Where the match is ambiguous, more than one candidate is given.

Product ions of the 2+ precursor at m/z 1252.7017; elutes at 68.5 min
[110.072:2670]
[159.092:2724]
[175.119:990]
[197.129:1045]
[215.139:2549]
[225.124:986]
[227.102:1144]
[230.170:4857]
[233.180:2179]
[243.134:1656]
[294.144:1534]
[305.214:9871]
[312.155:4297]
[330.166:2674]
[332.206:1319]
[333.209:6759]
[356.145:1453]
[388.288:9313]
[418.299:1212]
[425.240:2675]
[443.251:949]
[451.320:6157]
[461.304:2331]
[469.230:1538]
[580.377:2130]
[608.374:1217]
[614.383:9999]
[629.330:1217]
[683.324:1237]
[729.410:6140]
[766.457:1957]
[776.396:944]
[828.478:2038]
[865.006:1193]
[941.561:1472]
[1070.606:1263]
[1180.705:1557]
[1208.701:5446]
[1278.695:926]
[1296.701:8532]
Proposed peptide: EISLWFK(tmtpro)PEELVDYK(tmtpro)
Chance of being right: 99%
Other candidates: none
Modified residues: a TMTpro tag on K7 and a TMTpro tag on K15 | Calculated monoisotopic mass: 2503.3860 Da | Explained intensity: 71% | Precursor neutral mass: 2503.389 Da | Order not shown by the fragments: E1-I2, P8-E9
Ion assignments: imm W (159.092), a2 (215.139), b2-18 (225.124), int(PE) (227.102), b2 (243.134), whole tag (305.214), b3-18 (312.155), b3 (330.166), int(PEE) (356.145), b4-18 (425.240), b4 (443.251), y1 (451.320), int(PEEL) (469.230), int(FK(tmtpro)) (580.377), y2 (614.383), b5 (629.330), int(PEELVD) (683.324), y3 (729.410), int(WFK(tmtpro)) (766.457), b6 (776.396), y4 (828.478), y9^2 (865.006), y5 (941.561), y6 (1070.606), a7 (1180.705), b7 (1208.701), y8-18 (1278.695), y8 (1296.701)

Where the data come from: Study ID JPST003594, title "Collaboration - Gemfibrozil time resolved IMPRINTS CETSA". The analysed material came from Homo sapiens. Proteins were proteolysed with trypsin. The peptide ions were fragmented by HCD; the mass spectrometer was Q Exactive.